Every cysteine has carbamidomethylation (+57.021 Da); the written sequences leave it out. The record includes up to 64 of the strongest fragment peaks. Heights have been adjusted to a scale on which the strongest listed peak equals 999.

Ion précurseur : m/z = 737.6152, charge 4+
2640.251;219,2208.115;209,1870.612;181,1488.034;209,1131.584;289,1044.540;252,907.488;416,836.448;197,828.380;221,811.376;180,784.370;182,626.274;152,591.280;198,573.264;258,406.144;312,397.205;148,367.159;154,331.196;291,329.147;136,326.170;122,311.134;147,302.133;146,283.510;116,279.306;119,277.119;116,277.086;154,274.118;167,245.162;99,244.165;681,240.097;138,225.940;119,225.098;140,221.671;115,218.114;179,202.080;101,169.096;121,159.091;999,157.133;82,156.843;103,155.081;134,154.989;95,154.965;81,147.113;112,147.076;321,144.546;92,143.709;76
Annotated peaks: 159.09 (immonium W), 244.17 (y2), 907.49 (y8), 331.20 (y3), 1131.58 (y10), 573.26 (b5-H2O), 1044.54 (y9), 828.38 (b8-H2O), 591.28 (b5), 836.45 (y7), 274.12 (int. SW), 311.13 (int. EQA-H2O), 225.10 (int. SH), 329.15 (int. EQA), 169.10 (int. PA), 277.12 (int. FE), 147.11 (y1)
Proposed peptide: EGKFEPASWEQALTEISHAYQTLSPK
Match confidence: 0.90
Other candidates: none in contention
PTMs: none
Molecular formula: C133H199N33O43
Mass error: -2.8 ppm
Intensity explained: 52%
Backbone bonds with an ion: 8 of 25
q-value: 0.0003
Stretches of unproven order: E1-E5, P6-I16, Y20-L23

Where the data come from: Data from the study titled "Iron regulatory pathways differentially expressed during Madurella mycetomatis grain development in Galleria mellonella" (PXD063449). The sample is from Madurella mycetomatis. Recorded for this sample: strain: MM55; material: mycelia; treatment: iron limitation; time: 7 days; medium: iron-deplete yeast nitrogen base with glucose and glutamine, pH 6.5; extract: SDS lysate, FASP tryptic digest. Enzyme: trypsin. Fragment spectra were generated by HCD and measured on Q Exactive.